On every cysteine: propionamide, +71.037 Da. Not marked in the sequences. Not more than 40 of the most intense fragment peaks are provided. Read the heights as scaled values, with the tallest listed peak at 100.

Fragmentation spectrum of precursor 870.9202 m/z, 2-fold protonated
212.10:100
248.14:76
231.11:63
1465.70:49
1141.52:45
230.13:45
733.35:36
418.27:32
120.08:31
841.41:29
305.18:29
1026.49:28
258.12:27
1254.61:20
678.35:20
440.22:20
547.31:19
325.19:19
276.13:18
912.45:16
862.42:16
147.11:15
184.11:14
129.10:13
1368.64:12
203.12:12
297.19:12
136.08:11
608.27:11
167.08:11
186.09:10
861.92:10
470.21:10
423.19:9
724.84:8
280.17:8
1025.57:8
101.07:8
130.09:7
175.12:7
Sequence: QFPNIDNAYMELGTK
Confidence: 0.99
Could also be: n/a
Elemental formula: C77H117N19O25S
Precursor error: +4.0 ppm
Bonds covered: 12 of 14
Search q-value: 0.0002
Order not shown by the fragments: Q1-F2, G13-T14
Explained peaks: {"212.10": "PN internal", "248.14": "a2", "1465.70": "y13", "1141.52": "y10", "733.35": "y13^2", "418.27": "y4", "120.08": "F immonium", "841.41": "y7", "305.18": "y3", "1026.49": "y9", "258.12": "b2-H2O", "1254.61": "y11", "678.35": "y6", "440.22": "PNID internal", "547.31": "y5", "325.19": "PNI internal", "276.13": "b2", "912.45": "y8", "862.42": "p-H2O^2 isotope", "147.11": "y1", "184.11": "PN-CO internal", "129.10": "y1-H2O", "1368.64": "y12", "136.08": "Y immonium", "861.92": "p-H2O^2", "470.21": "b4-NH3", "724.84": "y13-NH3^2", "101.07": "a1", "130.09": "y1-NH3"}

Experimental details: Enzyme used for proteolysis: trypsin. MS instrument: Q Exactive.